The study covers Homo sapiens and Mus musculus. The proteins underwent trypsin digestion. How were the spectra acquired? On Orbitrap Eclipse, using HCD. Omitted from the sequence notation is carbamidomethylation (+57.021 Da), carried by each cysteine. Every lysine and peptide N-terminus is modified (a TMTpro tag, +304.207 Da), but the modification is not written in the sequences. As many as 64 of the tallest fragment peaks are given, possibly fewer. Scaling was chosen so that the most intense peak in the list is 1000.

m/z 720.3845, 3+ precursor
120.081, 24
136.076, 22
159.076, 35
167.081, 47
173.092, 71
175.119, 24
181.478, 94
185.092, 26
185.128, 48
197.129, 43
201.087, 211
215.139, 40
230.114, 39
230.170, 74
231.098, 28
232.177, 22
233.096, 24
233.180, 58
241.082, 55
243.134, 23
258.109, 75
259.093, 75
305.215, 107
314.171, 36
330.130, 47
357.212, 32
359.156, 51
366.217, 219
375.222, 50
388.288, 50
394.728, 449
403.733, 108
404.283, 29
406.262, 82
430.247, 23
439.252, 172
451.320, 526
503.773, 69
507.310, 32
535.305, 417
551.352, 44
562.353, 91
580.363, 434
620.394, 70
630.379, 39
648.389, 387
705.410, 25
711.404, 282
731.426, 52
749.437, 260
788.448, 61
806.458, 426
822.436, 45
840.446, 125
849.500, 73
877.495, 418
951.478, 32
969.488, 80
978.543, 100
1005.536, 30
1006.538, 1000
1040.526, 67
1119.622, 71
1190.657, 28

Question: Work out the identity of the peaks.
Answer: 159.076 -> internal-TG; 173.092 -> internal-AE-CO; 185.128 -> internal-IA; 197.129 -> internal-IT-H2O; 201.087 -> internal-AE; 215.139 -> internal-IT; 230.114 -> internal-TGA; 231.098 -> internal-EE-CO; 241.082 -> internal-EE-H2O; 243.134 -> internal-EI; 258.109 -> internal-GAE; 259.093 -> internal-EE; 305.215 -> intact tag; 314.171 -> internal-AEI; 330.130 -> internal-AEE; 359.156 -> internal-TGAE; 406.262 -> b1+; 451.320 -> y1+; 507.310 -> a2+; 535.305 -> b2+; 562.353 -> y2-H2O+; 580.363 -> y2+; 620.394 -> a3+; 630.379 -> b3-H2O+; 648.389 -> b3+; 711.404 -> y3+; 731.426 -> b4-H2O+; 749.437 -> b4+; 788.448 -> b5-H2O+; 806.458 -> b5+; 822.436 -> y4-H2O+; 840.446 -> y4+; 849.500 -> a6+; 877.495 -> b6+; 951.478 -> y5-H2O+; 969.488 -> y5+; 978.543 -> a7+; 1006.538 -> b7+; 1040.526 -> y6+; 1119.622 -> b8+; 1190.657 -> b9+

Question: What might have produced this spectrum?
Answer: {"TEITGAEIAEEMEK": "99%"}

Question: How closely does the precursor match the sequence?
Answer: theoretical_mz=720.3848; error=-0.4 ppm.

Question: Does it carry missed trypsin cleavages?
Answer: No site was missed.

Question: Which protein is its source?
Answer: Arf-GAP with SH3 domain, ANK repeat and PH domain-containing protein 1 (ASAP1, Q9ULH1, Homo sapiens), residues 196 to 209 (shared; other genes: 1).